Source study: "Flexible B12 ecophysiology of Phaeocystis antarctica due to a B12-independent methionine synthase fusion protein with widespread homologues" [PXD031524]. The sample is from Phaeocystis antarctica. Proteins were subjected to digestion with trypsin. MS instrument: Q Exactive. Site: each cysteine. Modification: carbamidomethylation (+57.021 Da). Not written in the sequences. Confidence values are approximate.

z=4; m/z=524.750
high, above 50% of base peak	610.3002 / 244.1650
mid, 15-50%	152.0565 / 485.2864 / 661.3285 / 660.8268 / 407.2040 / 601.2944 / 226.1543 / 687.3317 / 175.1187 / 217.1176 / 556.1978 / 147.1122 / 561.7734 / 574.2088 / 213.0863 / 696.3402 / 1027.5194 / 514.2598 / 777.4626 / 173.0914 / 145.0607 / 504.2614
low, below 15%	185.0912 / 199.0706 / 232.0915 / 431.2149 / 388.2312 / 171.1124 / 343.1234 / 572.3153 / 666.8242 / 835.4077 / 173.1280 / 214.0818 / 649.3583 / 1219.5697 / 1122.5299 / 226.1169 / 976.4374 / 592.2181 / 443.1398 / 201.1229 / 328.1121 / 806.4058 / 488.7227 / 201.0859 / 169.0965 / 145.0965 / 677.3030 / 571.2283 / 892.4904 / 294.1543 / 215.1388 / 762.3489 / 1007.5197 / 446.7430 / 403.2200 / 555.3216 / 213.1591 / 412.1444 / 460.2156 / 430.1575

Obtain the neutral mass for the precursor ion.
In daltons, 2094.971, from (m/z − 1.00728) × 4.

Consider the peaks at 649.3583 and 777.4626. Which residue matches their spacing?
That is a gap of 128.1043, so it matches lysine (K) (residue mass 128.0950).

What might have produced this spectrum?
SGSESGSIATPDDDKYNKPK
Reliability: 99%
Alternatives: none in contention

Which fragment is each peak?
mz,ion
145.0607,b2
145.0965,internal-AT-28
147.1122,y1
173.0914,internal-AT
173.1280,internal-SI-28
185.0912,internal-PD-28
201.1229,internal-SI
213.0863,internal-PD
214.0818,b3-18
226.1543,y2-18
232.0915,b3
244.1650,y2
328.1121,internal-PDD
343.1234,b4-18
407.2040,y10(3+)
430.1575,b5-18
443.1398,internal-PDDD
446.7430,y7(2+)
504.2614,y8(2+)
561.7734,y9(2+)
574.2088,b7-18
592.2181,b7
601.2944,y10-18(2+)
610.3002,y10(2+)
649.3583,y5
660.8268,y11(2+)
661.3285,y11(2+) iso1
687.3317,y12-18(2+)
696.3402,y12(2+)
777.4626,y6
892.4904,y7
1007.5197,y8
1122.5299,y9

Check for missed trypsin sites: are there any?
Yes; the enzyme missed 1, after K15.

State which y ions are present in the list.
y1, y2, y5, y6, y7, y8, y9, y10, y11 and y12.

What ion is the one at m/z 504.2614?
m/z 504.2614 is due to y8(2+), that is, the last 8 residues (DDKYNKPK), charge 2+.